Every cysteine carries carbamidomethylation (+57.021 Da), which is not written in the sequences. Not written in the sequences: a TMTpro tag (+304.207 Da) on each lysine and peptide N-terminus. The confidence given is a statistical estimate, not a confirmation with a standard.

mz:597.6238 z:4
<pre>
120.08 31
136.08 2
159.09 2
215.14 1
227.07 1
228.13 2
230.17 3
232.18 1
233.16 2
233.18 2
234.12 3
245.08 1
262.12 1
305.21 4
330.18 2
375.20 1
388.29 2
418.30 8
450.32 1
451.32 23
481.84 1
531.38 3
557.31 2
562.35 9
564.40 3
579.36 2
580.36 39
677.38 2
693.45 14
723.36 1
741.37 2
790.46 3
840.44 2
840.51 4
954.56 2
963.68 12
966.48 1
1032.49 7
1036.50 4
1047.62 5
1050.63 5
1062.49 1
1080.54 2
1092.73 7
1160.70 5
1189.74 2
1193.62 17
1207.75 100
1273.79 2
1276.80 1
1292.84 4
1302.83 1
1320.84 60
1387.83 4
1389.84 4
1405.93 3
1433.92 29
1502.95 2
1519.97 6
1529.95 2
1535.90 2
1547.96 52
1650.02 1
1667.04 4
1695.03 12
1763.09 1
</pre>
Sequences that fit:
#1 ILKEDILNFLEK - 99%
Elemental formula: C93[13C]21H190N18[15N]6O29
Backbone bonds with an ion: 11 of 11
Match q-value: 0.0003
Source protein: Dihydrolipoamide acetyltransferase component of pyruvate dehydrogenase complex (Dbt, F7EMY8)
Residues: 200-211
Taxon: Rattus norvegicus
Observed mass: 2386.466 Da
Residues whose order the peaks leave open: none
Peaks accounted for:
- y1, 451.32
- y2, 580.36
- y3, 693.45
- y4, 840.51
- y5, 954.56
- b1, 418.30
- b2, 531.38
- b3, 963.68
- b4, 1092.73
- b5, 1207.75
- b6, 1320.84
- b7, 1433.92
- b8, 1547.96
- b9, 1695.03
- y2-H2O, 562.35
- b5-H2O, 1189.74
- b6-H2O, 1302.83
- b8-H2O, 1529.95
- a6, 1292.84
- a7, 1405.93
- a8, 1519.97
- a9, 1667.04
- internal ED-H2O, 227.07
- internal LN, 228.13
- internal NF-CO, 234.12
- internal ED, 245.08
- internal NF, 262.12
- internal LNF, 375.20
- internal KED, 677.38
- internal LKED, 790.46
- F immonium, 120.08
- tag ion, 305.21

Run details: Sampled organism(s): Rattus norvegicus. The sample: material: hippocampus; time: aged (70 weeks old at start); tmt mix: ethanol gavage and water gavage rats; fraction: 18. Proteolysis: trypsin. Spectra were acquired on Q Exactive HF.